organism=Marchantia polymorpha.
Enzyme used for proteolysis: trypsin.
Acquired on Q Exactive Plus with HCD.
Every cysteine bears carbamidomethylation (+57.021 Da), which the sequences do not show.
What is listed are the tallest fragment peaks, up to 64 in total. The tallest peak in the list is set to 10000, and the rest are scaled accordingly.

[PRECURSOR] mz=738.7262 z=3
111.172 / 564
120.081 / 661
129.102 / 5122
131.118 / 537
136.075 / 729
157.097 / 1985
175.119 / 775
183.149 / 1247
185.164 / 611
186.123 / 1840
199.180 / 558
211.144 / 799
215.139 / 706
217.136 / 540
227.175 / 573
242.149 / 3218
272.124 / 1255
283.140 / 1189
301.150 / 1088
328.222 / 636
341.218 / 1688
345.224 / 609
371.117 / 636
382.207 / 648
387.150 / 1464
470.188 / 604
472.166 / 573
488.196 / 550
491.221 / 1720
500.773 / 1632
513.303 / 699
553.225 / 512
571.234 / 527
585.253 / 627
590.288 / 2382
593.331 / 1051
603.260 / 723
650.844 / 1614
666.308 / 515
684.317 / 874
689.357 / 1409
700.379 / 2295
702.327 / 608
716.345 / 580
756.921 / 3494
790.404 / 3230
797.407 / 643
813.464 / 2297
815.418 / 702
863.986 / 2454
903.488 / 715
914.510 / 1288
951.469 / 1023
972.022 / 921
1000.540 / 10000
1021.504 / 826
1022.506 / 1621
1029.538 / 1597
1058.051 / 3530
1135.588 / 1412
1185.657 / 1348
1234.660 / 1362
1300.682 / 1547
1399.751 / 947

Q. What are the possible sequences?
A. VGDDTTLLVDGKPITVVSNRD (99%)

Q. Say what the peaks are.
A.
- y9, 1000.540
- a2, 129.102
- y20^2+, 1058.051
- y14^2+, 756.921
- y7, 790.404
- y16^2+, 863.986
- y5, 590.288
- y15^2+, 813.464
- y13^2+, 700.379
- b2, 157.097
- GK internal, 186.123
- y4, 491.221
- y9^2+, 500.773
- y12^2+, 650.844
- y19^2+, 1029.538
- y12, 1300.682
- b4, 387.150
- y6, 689.357
- y11, 1185.657
- y17^2+, 914.510
- b3, 272.124
- PI-28 internal, 183.149
- DGK internal, 301.150
- y11^2+, 593.331
- y13, 1399.751
- y18^2+, 972.022
- b7-18, 684.317
- PI internal, 211.144
- y8, 903.488
- TL internal, 215.139
- b8, 815.418
- b8-18, 797.407
- TLL internal, 328.222
- b7, 702.327
- b5-18, 470.188
- LL internal, 227.175
- LL-28 internal, 199.180
- b5, 488.196
- b6-18, 571.234

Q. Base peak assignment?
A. The ion y9 gives the peak at m/z 1000.540; it corresponds to the last 9 residues (PITVVSNRD), charge 1+.